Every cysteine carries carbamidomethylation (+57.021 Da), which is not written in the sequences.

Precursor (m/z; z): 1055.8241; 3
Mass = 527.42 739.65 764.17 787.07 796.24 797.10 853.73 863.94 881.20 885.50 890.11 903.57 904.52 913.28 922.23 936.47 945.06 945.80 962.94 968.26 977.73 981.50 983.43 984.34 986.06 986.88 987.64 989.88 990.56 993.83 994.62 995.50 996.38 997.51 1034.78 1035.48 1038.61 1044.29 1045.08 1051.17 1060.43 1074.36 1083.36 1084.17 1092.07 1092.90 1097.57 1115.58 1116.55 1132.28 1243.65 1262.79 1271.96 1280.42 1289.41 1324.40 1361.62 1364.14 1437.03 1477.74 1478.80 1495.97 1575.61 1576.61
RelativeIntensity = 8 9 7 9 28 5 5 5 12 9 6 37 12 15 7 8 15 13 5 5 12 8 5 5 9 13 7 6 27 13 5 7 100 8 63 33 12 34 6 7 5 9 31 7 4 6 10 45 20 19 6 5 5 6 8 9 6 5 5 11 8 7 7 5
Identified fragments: 527.42 y(5) | 903.57 y(9) | 1115.58 y(11) | 1243.65 y(12) | 796.24 y(15)^2 | 853.73 y(16)^2 | 1437.03 y(26)^2 | 1575.61 b(13) | 1074.36 b(18)^2 | 1132.28 b(19)^2 | 885.50 y(9)-H2O | 1097.57 y(11)-H2O | 787.07 y(15)-H2O^2 | 945.06 y(18)-H3PO4^2 | 1034.78 y(19)-H2O^2 | 1280.42 y(24)-H3PO4^2 | 1477.74 b(13)-H3PO4 | 739.65 b(13)-H3PO4^2 | 1083.36 b(19)-H3PO4^2 | 993.83 y(18)^2 or b(8) | 904.52 y(9) M+1 | 1116.55 y(11) M+1 | 1478.80 b(13)-H3PO4 M+1 | 1576.61 b(13) M+1
Peptide: HRKSQVQESVS[+79.9663]NDTM[+15.9949]VKPDSSTTPTPGR
ID confidence: 0.60
Not ruled out: HRKSQVQES[+79.9663]VSNDTM[+15.9949]VKPDSSTTPTPGR, 0.10; HRKSQVQESVSNDT[+79.9663]M[+15.9949]VKPDSSTTPTPGR, 0.05
These differ only in where the modification sits.
Precursor neutral mass: 3164.450 Da

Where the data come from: The biological material was derived from Arabidopsis thaliana. The study examines autophosphorylation sites of recombinant Arabidopsis phototropin2 (Phot2). Wild-type Phot2 or a kinase-dead derivative (Phot2-DN) was incubated with ATP under different conditions, such as blue light or darkness, and then analysed for phosphorylation. Sample conditions: material: recombinant phototropin2 protein; genotype: wild type Phot2. The proteins underwent trypsin digestion. Fragmentation by CID; spectra measured on LTQ Orbitrap. Low-resolution MS/MS; allow 0.5 m/z on fragment masses.